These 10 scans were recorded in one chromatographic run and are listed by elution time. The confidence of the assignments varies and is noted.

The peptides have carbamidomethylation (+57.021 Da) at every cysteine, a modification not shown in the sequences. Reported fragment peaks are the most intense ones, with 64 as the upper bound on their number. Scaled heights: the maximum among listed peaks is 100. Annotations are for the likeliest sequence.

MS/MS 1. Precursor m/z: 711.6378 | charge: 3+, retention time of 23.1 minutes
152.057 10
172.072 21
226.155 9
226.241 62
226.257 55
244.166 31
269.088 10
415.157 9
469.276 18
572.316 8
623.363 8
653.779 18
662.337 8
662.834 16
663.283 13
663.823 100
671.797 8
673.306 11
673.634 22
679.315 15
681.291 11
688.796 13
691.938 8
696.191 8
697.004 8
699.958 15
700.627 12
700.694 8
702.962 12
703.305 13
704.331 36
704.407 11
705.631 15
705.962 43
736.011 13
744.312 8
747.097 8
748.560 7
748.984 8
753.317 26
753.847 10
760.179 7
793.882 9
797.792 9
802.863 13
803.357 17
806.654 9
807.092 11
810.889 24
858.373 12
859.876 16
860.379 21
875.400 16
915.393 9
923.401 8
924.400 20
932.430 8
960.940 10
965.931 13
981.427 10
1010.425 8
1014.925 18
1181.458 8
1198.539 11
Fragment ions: 688.796 [y12^2+], 753.317 [y13^2+ +E], 802.863 [y14^2+ +V], 859.876 [y15^2+ +N], 924.400 [y16^2+ +E], 981.427 [y17^2+ +N], 172.072 [b2 +NG], 415.157 [b4 +NE], 704.331 [y13-H3PO4^2+], 744.312 [y13-H2O^2+], 810.889 [y15-H3PO4^2+], 875.400 [y16-H3PO4^2+], 915.393 [y16-H2O^2+], 932.430 [y17-H3PO4^2+], 960.940 [y18-H3PO4^2+], 269.088 [b3-NH3], 705.631 [p-H2O^3+], 705.962 [p-NH3^3+], 860.379 [y15^2+ iso1]
Candidates:
1. NGNENVEEMES[+79.9663]SRGSGTKK, outside chance, 25%
2. NGNENVEEMESS[+79.9663]RGSGTKK, outside chance, 20%
3. NGNENVEEMESSRGS[+79.9663]GTKK, outside chance, 20%
4. NGNENVEEMESSRGSGT[+79.9663]KK, outside chance, 20%
The doubt is over which residue is modified.

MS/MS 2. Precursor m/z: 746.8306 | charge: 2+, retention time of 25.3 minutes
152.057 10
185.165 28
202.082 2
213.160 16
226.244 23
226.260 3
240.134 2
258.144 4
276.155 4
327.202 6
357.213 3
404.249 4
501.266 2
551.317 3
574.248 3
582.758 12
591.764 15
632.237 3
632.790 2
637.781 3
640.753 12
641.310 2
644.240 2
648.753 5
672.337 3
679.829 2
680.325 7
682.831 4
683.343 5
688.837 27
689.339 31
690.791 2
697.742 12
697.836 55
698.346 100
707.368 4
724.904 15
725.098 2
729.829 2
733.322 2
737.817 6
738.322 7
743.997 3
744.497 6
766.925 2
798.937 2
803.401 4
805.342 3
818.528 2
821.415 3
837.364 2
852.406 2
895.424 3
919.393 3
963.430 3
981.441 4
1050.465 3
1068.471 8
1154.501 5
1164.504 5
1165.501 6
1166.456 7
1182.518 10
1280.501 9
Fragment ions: 276.155 [y2 +EK], 404.249 [y3 +K], 551.317 [y4 +F], 805.342 [y6 +SS[+79.9663]], 919.393 [y7 +N], 1166.456 [y9 +SC], 1280.501 [y10 +N], 640.753 [y10^2+], 213.160 [b2 +LV], 327.202 [b3 +N], 258.144 [y2-H2O], 707.368 [y6-H3PO4], 821.415 [y7-H3PO4], 981.441 [y8-H3PO4], 1068.471 [y9-H3PO4], 1182.518 [y10-H3PO4], 591.764 [y10-H3PO4^2+], 632.237 [y10-NH3^2+], 185.165 [a2], 697.836 [p-H3PO4^2+], 737.817 [p-H2O^2+], 738.322 [p-NH3^2+]
Candidates:
1. LVNSCNSS[+79.9663]FKEK, uncertain, 55%
2. LVNSCNS[+79.9663]SFKEK, uncertain, 45%
The doubt is over which residue is modified.

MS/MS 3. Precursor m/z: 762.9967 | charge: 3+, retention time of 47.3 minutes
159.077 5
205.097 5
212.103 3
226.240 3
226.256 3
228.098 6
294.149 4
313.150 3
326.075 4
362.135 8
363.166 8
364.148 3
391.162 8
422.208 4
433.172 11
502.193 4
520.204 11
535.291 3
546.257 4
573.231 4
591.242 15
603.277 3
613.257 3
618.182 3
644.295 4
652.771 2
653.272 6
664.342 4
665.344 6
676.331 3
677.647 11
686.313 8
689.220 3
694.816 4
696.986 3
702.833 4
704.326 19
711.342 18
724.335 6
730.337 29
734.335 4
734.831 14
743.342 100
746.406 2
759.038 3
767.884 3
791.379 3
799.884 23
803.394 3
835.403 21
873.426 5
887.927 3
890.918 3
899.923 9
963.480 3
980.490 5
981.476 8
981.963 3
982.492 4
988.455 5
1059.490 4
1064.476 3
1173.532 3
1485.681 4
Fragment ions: 294.149 [y2 +M[+15.9949]K], 422.208 [y3 +Q], 535.291 [y4 +I], 873.426 [y7 +SNH], 988.455 [y8 +D], 1059.490 [y9 +A], 1173.532 [y10 +N], 644.295 [y11^2+ +N], 694.816 [y12^2+ +T], 1485.681 [y13 +P], 743.342 [y13^2+], 799.884 [y14^2+ +L], 835.403 [y15^2+ +A], 899.923 [y16^2+ +E], 159.077 [b2 +TG], 326.075 [b3 +S[+79.9663]], 618.182 [b5 +YE], 689.220 [b6 +A], 711.342 [y13-CH4SO^2+], 734.335 [y13-H2O^2+], 734.831 [y13-NH3^2+], 767.884 [y14-CH4SO^2+], 791.379 [y14-NH3^2+], 890.918 [y16-H2O^2+], 228.098 [b3-H3PO4], 391.162 [b4-H3PO4], 520.204 [b5-H3PO4], 591.242 [b6-H3PO4], 704.326 [b7-H3PO4], 730.337 [p-H3PO4^3+], 313.150 [int. PTN], 613.257 [int. PTNNAD]
Candidates:
1. TGS[+79.9663]YEALPTNNADSNHIQM[+15.9949]K, probable, 90%
2. T[+79.9663]GSYEALPTNNADSNHIQM[+15.9949]K, outside chance, 10%
The doubt is over which residue is modified.
Matched intensity: 70%

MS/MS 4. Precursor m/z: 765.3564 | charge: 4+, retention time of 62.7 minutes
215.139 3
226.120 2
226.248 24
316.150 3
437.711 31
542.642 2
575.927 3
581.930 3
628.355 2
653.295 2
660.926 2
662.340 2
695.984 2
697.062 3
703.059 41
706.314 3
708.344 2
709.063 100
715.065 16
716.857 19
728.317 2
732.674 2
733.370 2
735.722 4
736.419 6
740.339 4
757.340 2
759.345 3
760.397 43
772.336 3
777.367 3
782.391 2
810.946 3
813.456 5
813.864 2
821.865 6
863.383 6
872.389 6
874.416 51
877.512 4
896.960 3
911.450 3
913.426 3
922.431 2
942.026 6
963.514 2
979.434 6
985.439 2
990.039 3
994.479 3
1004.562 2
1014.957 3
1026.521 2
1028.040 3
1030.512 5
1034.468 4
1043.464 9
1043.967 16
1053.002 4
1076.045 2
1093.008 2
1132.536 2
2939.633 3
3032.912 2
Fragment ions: 662.340 [y6], 777.367 [y7 +D], 874.416 [y8 +P], 437.711 [y8^2+], 1030.512 [y10 +GV], 772.336 [b14^2+], 821.865 [b15^2+ +V], 872.389 [b16^2+ +T], 581.930 [b16^3+], 979.434 [b18^2+ +VD], 653.295 [b18^3+], 1014.957 [b19^2+ +A], 1043.464 [b20^2+ +G], 695.984 [b20^3+], 1093.008 [b21^2+ +V], 759.345 [y7-H2O], 863.383 [b16-H2O^2+], 913.426 [b17-NH3^2+], 994.479 [b20-H3PO4^2+], 1034.468 [b20-H2O^2+], 1132.536 [b22-H2O^2+], 316.150 [int. ESV], 1043.967 [b20^2+ iso1]
Candidates:
1. STDSTEKS[+79.9663]PSKESVVTVDAGVPDESAVEK, uncertain, 40%
2. STDSTEKSPSKES[+79.9663]VVTVDAGVPDESAVEK, outside chance, 10%
3. S[+79.9663]TDSTEKSPSKESVVTVDAGVPDESAVEK, outside chance, 10%
4. STDS[+79.9663]TEKSPSKESVVTVDAGVPDESAVEK, outside chance, 10%
The doubt is over which residue is modified.

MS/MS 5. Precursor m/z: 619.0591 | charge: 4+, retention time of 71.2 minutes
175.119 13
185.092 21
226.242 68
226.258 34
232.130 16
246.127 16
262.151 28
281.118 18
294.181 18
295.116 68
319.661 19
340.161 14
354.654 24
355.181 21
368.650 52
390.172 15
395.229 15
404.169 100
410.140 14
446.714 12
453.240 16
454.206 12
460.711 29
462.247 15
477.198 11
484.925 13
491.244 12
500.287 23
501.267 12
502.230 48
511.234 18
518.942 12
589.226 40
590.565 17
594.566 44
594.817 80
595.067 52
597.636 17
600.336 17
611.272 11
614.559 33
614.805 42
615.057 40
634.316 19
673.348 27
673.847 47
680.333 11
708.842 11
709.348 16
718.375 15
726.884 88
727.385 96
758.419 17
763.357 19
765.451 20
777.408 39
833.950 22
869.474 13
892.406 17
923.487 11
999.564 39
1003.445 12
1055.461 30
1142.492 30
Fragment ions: 294.181 [y2 +FK], 395.229 [y3 +T], 765.451 [y7], 999.564 [y9 +PH], 500.287 [y9^2+], 726.884 [y13^2+], 484.925 [y13^3+], 777.408 [y14^2+ +T], 833.950 [y15^2+ +L], 869.474 [y16^2+ +A], 589.226 [b5], 295.116 [b5^2+], 368.650 [b6^2+ +F], 404.169 [b7^2+ +A], 460.711 [b8^2+ +L], 511.234 [b9^2+ +T], 454.206 [b12^3+ +PNQ], 718.375 [y13-NH3^2+], 491.244 [b5-H3PO4], 246.127 [b5-H3PO4^2+], 319.661 [b6-H3PO4^2+], 709.348 [b7-H3PO4], 355.181 [b7-H3PO4^2+], 923.487 [b9-H3PO4], 1003.445 [b9-H2O], 462.247 [b9-H3PO4^2+], 502.230 [b9-H2O^2+], 594.566 [p-H3PO4^4+], 614.559 [p-H2O^4+], 614.805 [p-NH3^4+], 340.161 [int. PNQ], 594.817 [p-H3PO4^4+ iso1], 595.067 [p-H3PO4^4+ iso2], 615.057 [p-NH3^4+ iso1], 727.385 [y13^2+ iso1]
Candidates:
1. RGS[+79.9663]AHFALTPNQNPHTGIVTFK, probable, 90%
Matched intensity: 66%

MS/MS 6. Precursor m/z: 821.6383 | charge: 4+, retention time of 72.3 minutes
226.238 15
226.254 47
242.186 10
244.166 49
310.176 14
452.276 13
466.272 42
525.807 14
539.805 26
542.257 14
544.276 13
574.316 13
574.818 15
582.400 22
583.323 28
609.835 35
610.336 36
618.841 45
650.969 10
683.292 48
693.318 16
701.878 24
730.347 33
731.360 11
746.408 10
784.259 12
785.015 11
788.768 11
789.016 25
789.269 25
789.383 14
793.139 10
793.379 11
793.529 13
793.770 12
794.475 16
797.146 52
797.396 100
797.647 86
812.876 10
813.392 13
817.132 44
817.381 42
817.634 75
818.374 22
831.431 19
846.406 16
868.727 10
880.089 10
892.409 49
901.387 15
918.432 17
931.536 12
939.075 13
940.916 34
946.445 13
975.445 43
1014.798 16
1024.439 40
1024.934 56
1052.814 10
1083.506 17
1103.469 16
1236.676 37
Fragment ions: 244.166 [y2 +PK], 946.445 [y9], 1083.506 [y10 +H], 542.257 [y10^2+], 693.318 [y13^2+ +SSQ], 892.409 [y17^2+], 1024.439 [y19^2+ +PS[+79.9663]], 683.292 [y19^3+], 1103.469 [y21^2+ +SA], 901.387 [y25^3+], 939.075 [y26^3+ +L], 1014.798 [y28^3+ +NI], 242.186 [b2 +KL], 582.400 [b5 +NIL], 794.475 [b7 +PD], 931.536 [b8 +H], 466.272 [b8^2+], 539.805 [b9^2+ +F], 583.323 [b10^2+ +S], 1236.676 [b11 +A], 618.841 [b11^2+], 818.374 [b22^3+], 975.445 [y19-H3PO4^2+], 574.316 [b10-H2O^2+], 609.835 [b11-H2O^2+], 701.878 [b13-H3PO4^2+], 797.146 [p-H3PO4^4+], 817.132 [p-H2O^4+], 817.381 [p-NH3^4+], 574.818 [b10-H2O^2+ iso1], 610.336 [b11-H2O^2+ iso1], 797.396 [p-H3PO4^4+ iso1], 797.647 [p-H3PO4^4+ iso2], 817.634 [p-NH3^4+ iso1], 1024.934 [y19^2+ iso1]
Candidates:
1. KLNILPDHFSAPS[+79.9663]PTAESSQHDTPSSSQPK, probable, 90%
Matched intensity: 72%

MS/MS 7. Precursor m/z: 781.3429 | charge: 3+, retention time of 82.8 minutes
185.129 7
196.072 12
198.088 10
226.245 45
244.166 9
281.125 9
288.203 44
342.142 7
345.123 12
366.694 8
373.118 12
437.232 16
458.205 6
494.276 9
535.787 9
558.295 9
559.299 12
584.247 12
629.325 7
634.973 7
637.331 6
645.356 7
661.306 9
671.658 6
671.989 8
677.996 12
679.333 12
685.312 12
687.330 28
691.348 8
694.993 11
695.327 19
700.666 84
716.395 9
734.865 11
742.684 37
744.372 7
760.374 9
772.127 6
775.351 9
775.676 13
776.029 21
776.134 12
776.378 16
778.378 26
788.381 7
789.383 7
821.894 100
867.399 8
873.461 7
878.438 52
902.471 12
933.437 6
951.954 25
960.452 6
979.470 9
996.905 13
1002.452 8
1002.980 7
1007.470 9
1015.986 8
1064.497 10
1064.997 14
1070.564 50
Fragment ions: 288.203 [y2 +LR], 645.356 [y5 +LED], 716.395 [y6 +A], 902.471 [y7 +W], 1070.564 [y9 +PA], 535.787 [y9^2+], 691.348 [y12^2+ +SSH], 734.865 [y13^2+ +S], 778.378 [y14^2+ +S], 821.894 [y15^2+ +S], 878.438 [y16^2+ +I], 951.954 [y17^2+ +M[+15.9949]], 1015.986 [y18^2+ +Q], 1007.470 [y18-NH3^2+], 342.142 [b4-H3PO4]
Candidates:
1. GS[+79.9663]SQM[+15.9949]ISSSSSHPAWALEDLR, uncertain, 55%
2. GSS[+79.9663]QM[+15.9949]ISSSSSHPAWALEDLR, uncertain, 45%
The doubt is over which residue is modified.

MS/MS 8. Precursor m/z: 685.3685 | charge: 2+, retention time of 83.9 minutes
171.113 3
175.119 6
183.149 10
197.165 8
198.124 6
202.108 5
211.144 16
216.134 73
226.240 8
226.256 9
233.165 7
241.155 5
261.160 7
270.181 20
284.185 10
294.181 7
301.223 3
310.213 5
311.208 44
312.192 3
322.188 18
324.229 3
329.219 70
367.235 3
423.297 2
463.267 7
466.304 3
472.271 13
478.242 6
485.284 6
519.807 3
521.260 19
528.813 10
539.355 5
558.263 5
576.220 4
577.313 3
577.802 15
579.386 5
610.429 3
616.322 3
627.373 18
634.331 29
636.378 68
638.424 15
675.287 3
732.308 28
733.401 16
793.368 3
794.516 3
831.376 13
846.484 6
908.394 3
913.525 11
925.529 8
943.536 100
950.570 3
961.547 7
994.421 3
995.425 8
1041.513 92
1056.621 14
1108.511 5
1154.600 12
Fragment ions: 175.119 [y1 +R], 322.188 [y2 +F], 576.220 [y4 +SS[+79.9663]], 675.287 [y5 +V], 732.308 [y6 +G], 831.376 [y7 +V], 1041.513 [y9 +PL], 521.260 [y9^2+], 1154.600 [y10 +L], 577.802 [y10^2+], 216.134 [b2 +SK], 329.219 [b3 +L], 539.355 [b5 +PL], 638.424 [b6 +V], 794.516 [b8 +GV], 478.242 [y4-H3PO4], 577.313 [y5-H3PO4], 634.331 [y6-H3PO4], 733.401 [y7-H3PO4], 846.484 [y8-H3PO4], 943.536 [y9-H3PO4], 472.271 [y9-H3PO4^2+], 1056.621 [y10-H3PO4], 528.813 [y10-H3PO4^2+], 198.124 [b2-H2O], 311.208 [b3-H2O], 312.192 [b3-NH3], 950.570 [b10-H3PO4], 301.223 [a3], 610.429 [a6], 636.378 [p-H3PO4^2+], 183.149 [int. LP-CO], 211.144 [int. LP], 270.181 [int. LVG], 310.213 [int. PLV], 324.229 [int. LPL], 367.235 [int. PLVG], 423.297 [int. LPLV], 466.304 [int. PLVGV]
Candidates:
1. SKLPLVGVSS[+79.9663]FR, favoured, 70%
2. SKLPLVGVS[+79.9663]SFR, outside chance, 25%
The doubt is over which residue is modified.

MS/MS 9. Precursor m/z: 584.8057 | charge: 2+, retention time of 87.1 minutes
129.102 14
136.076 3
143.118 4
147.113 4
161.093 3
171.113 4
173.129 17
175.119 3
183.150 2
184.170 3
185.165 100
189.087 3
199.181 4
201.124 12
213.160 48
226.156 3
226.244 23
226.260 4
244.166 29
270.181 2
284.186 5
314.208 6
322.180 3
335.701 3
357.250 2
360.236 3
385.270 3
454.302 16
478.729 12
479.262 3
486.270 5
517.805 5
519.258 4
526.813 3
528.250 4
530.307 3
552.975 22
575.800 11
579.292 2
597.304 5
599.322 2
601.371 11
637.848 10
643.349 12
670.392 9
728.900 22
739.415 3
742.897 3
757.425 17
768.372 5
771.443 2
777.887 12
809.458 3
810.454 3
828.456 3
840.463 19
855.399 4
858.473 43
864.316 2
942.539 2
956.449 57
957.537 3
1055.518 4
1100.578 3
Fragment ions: 147.113 [y1 +K], 244.166 [y2 +P], 357.250 [y3 +L], 454.302 [y4 +P], 601.371 [y5 +F], 768.372 [y6 +S[+79.9663]], 855.399 [y7 +S], 956.449 [y8 +T], 478.729 [y8^2+], 1055.518 [y9 +V], 213.160 [b2 +LV], 314.208 [b3 +T], 129.102 [y1-H2O], 226.156 [y2-H2O], 670.392 [y6-H3PO4], 335.701 [y6-H3PO4^2+], 757.425 [y7-H3PO4], 858.473 [y8-H3PO4], 957.537 [y9-H3PO4], 519.258 [y9-H2O^2+], 185.165 [a2], 575.800 [p-H2O^2+], 161.093 [int. TS-CO], 173.129 [int. VT-CO], 189.087 [int. TS], 201.124 [int. VT]
Candidates:
1. LVTSS[+79.9663]FPLPK, secure, 99%
Matched intensity: 67%

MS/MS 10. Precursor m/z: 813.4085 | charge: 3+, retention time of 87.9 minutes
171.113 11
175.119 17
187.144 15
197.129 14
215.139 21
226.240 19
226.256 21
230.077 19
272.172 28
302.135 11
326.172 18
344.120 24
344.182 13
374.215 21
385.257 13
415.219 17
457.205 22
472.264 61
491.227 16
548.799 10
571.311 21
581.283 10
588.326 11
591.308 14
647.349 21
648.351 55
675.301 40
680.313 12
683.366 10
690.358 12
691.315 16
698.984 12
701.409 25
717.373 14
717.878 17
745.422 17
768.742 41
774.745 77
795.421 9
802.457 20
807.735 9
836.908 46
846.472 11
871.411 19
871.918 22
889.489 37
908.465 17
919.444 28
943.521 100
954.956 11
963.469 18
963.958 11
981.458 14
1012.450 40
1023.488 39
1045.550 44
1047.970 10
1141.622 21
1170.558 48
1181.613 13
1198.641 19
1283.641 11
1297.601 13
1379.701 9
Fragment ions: 175.119 [y1 +R], 272.172 [y2 +P], 385.257 [y3 +L], 745.422 [y7], 846.472 [y8 +T], 943.521 [y9 +P], 472.264 [y9^2+], 1141.622 [y11 +PT], 571.311 [y11^2+], 1198.641 [y12 +G], 648.351 [y13^2+ +P], 588.326 [b5], 701.409 [b6 +L], 802.457 [b7 +T], 889.489 [b8 +S], 1297.601 [b12], 1181.613 [y12-NH3], 591.308 [y12-NH3^2+], 1045.550 [b10-H3PO4], 807.735 [p-NH3^3+]
Candidates:
1. RVNFALTSSS[+79.9663]PGPTPTSSSVLPR, uncertain, 60%
2. RVNFALTSS[+79.9663]SPGPTPTSSSVLPR, outside chance, 35%
The doubt is over which residue is modified.
Probable co-eluting peptide: NDNLFDNFSSVAQR/2 at m/z 813.88, with 230.077 [b2], 344.120 [b3], 374.215 [y3], 457.205 [b4], 647.349 [y6], 908.465 [y8], 1023.488 [y9], 1170.558 [y10], 1283.641 [y11]

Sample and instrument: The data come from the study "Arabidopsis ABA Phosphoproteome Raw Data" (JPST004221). Organism of origin: Arabidopsis thaliana. Sample conditions: strain: Col-0; genotype: wild type; material: shoot; treatment: abscisic acid (ABA); dose: 50 µM; time: 90 min; extract: phosphopeptide enrichment (HAMMOC). The digest was prepared with trypsin. Measured on Q Exactive (HCD).